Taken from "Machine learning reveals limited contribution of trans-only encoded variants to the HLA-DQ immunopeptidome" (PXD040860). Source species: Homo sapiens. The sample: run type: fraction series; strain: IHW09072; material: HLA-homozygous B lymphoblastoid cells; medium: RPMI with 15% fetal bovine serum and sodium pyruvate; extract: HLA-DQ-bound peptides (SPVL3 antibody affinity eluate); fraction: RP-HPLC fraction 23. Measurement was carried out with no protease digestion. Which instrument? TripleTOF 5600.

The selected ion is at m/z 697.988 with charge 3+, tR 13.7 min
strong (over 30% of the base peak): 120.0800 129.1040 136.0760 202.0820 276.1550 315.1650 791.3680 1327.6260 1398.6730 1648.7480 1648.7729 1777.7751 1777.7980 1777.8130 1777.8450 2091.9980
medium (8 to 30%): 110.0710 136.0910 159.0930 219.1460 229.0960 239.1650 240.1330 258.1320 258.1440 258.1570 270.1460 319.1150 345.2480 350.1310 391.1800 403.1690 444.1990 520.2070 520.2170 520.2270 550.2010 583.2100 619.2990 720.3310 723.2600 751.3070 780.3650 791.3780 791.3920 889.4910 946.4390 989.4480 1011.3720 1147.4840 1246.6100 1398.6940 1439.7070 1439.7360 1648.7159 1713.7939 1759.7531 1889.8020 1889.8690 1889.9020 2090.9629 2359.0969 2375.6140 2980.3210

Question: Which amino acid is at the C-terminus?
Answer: Lysine (K)

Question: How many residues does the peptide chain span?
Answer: The peptide is 18 residues long.

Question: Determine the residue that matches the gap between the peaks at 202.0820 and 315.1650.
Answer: A difference of 113.0830 is observed; it matches leucine or isoleucine (L/I), residue mass 113.0841.

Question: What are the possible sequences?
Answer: NSLESYAFNM[+15.9949]KATVEDEK [99%]

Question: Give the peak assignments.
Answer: 120.0800 Imm-F | 136.0760 Imm-Y | 202.0820 b2 | 258.1440 y2-18 | 276.1550 y2 | 315.1650 b3 | 391.1800 y3 | 520.2270 y4 | 619.2990 y5 | 720.3310 y6 | 791.3780 y7 | 989.4480 y17^2 | 1327.6260 y11 | 1398.6730 y12 | 1648.7480 y14 | 1713.7939 y15-64 | 1759.7531 y15-18 | 1777.7980 y15

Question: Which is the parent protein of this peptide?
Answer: Heat shock cognate 71 kDa protein (HSPA8, P11142), residues 540 to 557.

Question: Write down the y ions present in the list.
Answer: y2, y3, y4, y5, y6, y7, y11, y12, y14, y15 and y17.

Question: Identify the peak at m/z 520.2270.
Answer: The annotation at m/z 520.2270 is y4, which stands for the last 4 residues (EDEK), charge 1+.

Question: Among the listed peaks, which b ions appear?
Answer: b2 and b3.